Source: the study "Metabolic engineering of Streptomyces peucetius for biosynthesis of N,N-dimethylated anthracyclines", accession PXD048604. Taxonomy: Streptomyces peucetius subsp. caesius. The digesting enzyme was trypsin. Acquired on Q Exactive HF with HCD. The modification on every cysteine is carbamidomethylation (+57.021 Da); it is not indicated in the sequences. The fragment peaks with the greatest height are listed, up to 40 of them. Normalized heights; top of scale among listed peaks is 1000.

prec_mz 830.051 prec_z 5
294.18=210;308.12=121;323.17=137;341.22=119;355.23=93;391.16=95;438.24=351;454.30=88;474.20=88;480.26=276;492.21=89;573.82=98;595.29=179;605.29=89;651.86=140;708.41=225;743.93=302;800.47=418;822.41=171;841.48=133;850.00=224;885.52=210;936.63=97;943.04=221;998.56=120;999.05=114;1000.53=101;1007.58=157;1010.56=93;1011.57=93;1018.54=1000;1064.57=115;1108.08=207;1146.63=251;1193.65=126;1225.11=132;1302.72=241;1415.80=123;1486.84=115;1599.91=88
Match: YGSTTIDEEPKKVVTLGLSDQDAVLALGVKPVGAVDWFK
Certainty: good
Competing matches: nothing close
PTMs: none; Bonds covered: 16 of 38; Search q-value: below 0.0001; Order not fixed by the main ion series: Y1-S3, T4-L18, D20-Q21, G28-V29, P31-V32, G33-V35, F38-K39
Fragment ions:
294.18  y2
308.12  b3
355.23  internal AVLA
391.16  b4-H2O
480.26  y3
492.21  b5-H2O
573.82  y10(2+)
595.29  y4
605.29  b6-H2O
651.86  y12(2+)
708.41  y13(2+)
743.93  y14(2+)
800.47  y15(2+)
822.41  y7
850.00  y16(2+)
885.52  y17(2+)
943.04  y18(2+)
1000.53  y9-H2O
1018.54  y9
1064.57  y20(2+)
1108.08  y21(2+)
1146.63  y10
1302.72  y12
1415.80  y13
1486.84  y14
1599.91  y15